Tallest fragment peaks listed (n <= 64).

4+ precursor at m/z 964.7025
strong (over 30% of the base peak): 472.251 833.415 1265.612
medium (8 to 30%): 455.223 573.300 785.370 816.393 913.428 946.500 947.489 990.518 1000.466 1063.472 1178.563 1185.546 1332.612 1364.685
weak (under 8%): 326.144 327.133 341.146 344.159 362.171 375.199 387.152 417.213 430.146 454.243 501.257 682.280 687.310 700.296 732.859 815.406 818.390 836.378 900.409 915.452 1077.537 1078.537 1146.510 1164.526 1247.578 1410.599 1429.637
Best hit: TDSTGTHSLYTTYKDYEIMFHVSTMLPYTPNNK
How sure: 0.90
Lower-ranked matches: none close
Elemental formula: C172H255N41O56S2; Matched intensity: 76%; Protein's organism: Mus musculus; Observed mass: 3854.781 Da; Order taken from the database: T1-H7, S8-L9, T12-D15, Y16-F20, S23-T24, P27-Y28, N31-K33
Peak assignments: 833.42 (y7), 472.25 (y4), 1265.61 (y11), 946.50 (y8), 1063.47 (b10), 573.30 (y5), 455.22 (y4-NH3), 1364.69 (y12), 816.39 (y7-NH3), 900.41 (b9), 344.16 (internal-PYT-H2O), 1164.53 (b11), 1078.54 (y9+i), 815.41 (y7-H2O), 1077.54 (y9), 1146.51 (b11-H2O), 362.17 (internal-PYT), 417.21 (y7²⁺), 700.30 (b7), 682.28 (b7-H2O), 836.38 (b15²⁺), 326.14 (internal-THS), 687.31 (internal-PYTPNN), 501.26 (y13³⁺), 454.24 (y4-H2O), 387.15 (b4-H2O), 375.20 (y3)

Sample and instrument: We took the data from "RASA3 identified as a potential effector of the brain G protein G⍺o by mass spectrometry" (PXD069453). Organism: Mus musculus. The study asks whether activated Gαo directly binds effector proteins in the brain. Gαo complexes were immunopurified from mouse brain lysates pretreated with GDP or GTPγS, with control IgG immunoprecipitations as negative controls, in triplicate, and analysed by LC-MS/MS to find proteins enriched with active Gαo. Sample details: material: whole brain lysate immunoprecipitate; treatment: control IgG IP; extract: gel plug in-gel tryptic digest. Protease for the digest: trypsin. Instrument: Q Exactive Plus.